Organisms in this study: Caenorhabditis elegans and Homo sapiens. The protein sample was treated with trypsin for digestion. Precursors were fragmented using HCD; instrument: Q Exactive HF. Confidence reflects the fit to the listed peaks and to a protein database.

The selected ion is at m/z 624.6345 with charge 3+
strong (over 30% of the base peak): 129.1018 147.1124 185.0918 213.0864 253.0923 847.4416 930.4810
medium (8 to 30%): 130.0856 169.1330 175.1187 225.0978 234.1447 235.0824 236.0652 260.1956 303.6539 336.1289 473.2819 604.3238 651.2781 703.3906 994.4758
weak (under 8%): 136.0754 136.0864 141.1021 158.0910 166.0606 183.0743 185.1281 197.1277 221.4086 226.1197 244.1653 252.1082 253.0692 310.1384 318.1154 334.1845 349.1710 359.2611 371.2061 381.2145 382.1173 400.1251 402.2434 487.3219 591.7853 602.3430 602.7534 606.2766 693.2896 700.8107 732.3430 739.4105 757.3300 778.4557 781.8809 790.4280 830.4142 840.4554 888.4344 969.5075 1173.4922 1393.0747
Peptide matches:
- PDPVHNNEETHDQVLK, firm
Modifications: none | Chemical formula: C79H122N24O29 | Precursor mass error: +0.4 ppm | Bonds covered: 11 of 15 | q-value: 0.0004 | Protein match: Large ribosomal subunit protein mL42 (MRPL42, Q9Y6G3) | Residues: 78-93 | Protein's organism: Homo sapiens | Observed mass: 1870.882 Da | Residues the ladder does not order: P1-D2, H5-E8
Peak labels: 129.1018 [y1-H2O]; 130.0856 [y1-NH3]; 147.1124 [y1]; 185.0918 [a2]; 213.0864 [b2]; 244.1653 [y4²⁺]; 260.1956 [y2]; 310.1384 [b3]; 334.1845 [int PVH]; 359.2611 [y3]; 487.3219 [y4]; 602.3430 [y5]; 693.2896 [b12²⁺]; 732.3430 [y12²⁺]; 739.4105 [y6]; 781.8809 [y13²⁺]; 830.4142 [y14²⁺]; 840.4554 [y7]; 969.5075 [y8]